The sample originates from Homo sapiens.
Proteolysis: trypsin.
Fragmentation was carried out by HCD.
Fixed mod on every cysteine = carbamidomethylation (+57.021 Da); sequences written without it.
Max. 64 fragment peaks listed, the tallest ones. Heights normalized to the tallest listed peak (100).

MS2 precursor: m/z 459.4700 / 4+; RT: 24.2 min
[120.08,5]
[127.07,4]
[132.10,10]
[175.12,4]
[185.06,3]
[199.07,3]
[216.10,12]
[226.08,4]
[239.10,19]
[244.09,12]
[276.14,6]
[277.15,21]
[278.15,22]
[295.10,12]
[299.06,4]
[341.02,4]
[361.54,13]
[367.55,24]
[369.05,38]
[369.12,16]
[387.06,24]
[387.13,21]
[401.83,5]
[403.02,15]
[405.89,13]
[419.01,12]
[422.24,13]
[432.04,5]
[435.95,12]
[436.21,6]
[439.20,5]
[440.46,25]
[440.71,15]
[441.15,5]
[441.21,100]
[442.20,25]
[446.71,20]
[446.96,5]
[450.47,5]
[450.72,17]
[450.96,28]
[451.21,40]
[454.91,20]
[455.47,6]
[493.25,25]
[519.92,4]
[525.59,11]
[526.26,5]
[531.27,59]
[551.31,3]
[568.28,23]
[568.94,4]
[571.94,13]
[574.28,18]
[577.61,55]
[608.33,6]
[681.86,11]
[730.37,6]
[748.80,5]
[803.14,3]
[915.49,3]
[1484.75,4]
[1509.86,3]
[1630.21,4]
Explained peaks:
- imm. F, 120.08
- y(1), 175.12
- a(2), 216.10
- b(2)-H2O, 226.08
- b(2), 244.09
- y(9)³⁺, 367.55
- y(10)³⁺, 405.89
- y(7)²⁺, 422.24
- y(11)³⁺, 454.91
- y(12)³⁺, 493.25
- y(13)³⁺, 531.27
- y(14)³⁺, 574.28
- y(10)²⁺, 608.33
- y(11)²⁺, 681.86
- y(12)-H2O²⁺, 730.37
Top candidate: NENDFDEKSERPAKR (confidence 0.90)
Calculated mass: 1833.8606 Da; Error: -5.3 ppm; Backbone bonds with an ion: 8 of 14; From protein: Mesoderm induction early response protein 1 (MIER1, Q8N108); Position in protein: 464-478; Species: Homo sapiens; Neutral mass: 1833.851 Da; Order not shown by the fragments: E7-K8, S9-K14